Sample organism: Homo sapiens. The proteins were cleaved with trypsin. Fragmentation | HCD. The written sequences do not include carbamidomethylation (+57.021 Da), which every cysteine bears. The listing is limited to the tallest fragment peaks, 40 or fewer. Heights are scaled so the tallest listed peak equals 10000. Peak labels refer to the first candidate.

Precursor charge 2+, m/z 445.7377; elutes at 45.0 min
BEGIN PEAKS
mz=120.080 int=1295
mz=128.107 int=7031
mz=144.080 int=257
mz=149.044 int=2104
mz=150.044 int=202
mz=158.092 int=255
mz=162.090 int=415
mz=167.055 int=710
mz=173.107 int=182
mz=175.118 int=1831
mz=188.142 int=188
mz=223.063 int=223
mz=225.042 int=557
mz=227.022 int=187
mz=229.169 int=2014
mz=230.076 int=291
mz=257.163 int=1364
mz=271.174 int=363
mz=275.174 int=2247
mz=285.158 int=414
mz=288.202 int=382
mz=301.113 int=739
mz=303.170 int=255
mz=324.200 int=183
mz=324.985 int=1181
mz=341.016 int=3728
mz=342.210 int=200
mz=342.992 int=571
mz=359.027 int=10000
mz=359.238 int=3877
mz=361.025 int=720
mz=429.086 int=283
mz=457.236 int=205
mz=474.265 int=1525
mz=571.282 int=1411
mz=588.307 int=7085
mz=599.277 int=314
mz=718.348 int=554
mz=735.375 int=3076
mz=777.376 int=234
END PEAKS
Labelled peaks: 120.080 -> F immonium, 128.107 -> a1, 158.092 -> y1-NH3, 175.118 -> y1, 230.076 -> internal ND, 271.174 -> y2-NH3, 275.174 -> a2, 285.158 -> b2-H2O, 288.202 -> y2, 301.113 -> internal NDA, 303.170 -> b2, 342.210 -> y3-NH3, 359.238 -> y3, 457.236 -> y4-NH3, 474.265 -> y4, 571.282 -> y5-NH3, 588.307 -> y5, 718.348 -> y6-NH3, 735.375 -> y6
Interpretation: (ac)-LFNDAIR (confidence 99%)
Modified residues: acetylation on the N-terminus; Precursor error: -5.5 ppm; Share of listed intensity explained: 56%; Bond coverage: 6 of 6; Order not fixed by the main ion series: none